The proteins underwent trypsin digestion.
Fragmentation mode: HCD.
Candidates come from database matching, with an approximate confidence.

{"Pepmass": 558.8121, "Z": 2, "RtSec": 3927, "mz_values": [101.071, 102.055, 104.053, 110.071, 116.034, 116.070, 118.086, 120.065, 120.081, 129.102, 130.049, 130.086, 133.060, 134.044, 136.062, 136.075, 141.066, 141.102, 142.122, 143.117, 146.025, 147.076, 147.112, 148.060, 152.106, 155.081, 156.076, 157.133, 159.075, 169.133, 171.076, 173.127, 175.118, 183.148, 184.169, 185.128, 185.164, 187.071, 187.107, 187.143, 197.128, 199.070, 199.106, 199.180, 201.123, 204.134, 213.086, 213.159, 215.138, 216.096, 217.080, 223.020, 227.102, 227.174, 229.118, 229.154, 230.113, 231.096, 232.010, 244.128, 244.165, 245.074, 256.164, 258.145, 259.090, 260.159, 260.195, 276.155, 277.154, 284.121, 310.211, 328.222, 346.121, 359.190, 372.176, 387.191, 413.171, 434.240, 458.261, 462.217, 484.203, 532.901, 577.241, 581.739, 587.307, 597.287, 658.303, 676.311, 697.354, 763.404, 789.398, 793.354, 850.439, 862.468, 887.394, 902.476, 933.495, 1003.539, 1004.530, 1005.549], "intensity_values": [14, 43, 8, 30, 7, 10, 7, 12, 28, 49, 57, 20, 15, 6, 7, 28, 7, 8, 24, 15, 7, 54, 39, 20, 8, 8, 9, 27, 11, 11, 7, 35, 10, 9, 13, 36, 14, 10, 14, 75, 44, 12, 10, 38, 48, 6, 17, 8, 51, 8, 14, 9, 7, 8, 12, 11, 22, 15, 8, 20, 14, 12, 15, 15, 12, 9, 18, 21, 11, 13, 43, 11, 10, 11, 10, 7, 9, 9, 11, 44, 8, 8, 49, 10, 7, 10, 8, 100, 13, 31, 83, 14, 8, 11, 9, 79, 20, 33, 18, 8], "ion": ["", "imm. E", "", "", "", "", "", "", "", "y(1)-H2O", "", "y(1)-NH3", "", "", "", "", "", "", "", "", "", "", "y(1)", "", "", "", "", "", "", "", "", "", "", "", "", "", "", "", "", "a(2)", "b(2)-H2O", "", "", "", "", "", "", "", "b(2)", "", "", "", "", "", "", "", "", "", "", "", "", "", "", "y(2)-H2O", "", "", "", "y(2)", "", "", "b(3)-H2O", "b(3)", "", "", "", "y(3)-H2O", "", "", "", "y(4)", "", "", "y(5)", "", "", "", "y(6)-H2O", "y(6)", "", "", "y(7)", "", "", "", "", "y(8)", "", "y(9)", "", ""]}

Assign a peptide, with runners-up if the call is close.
{"LTLIVDGEEK": "very high, 99%"}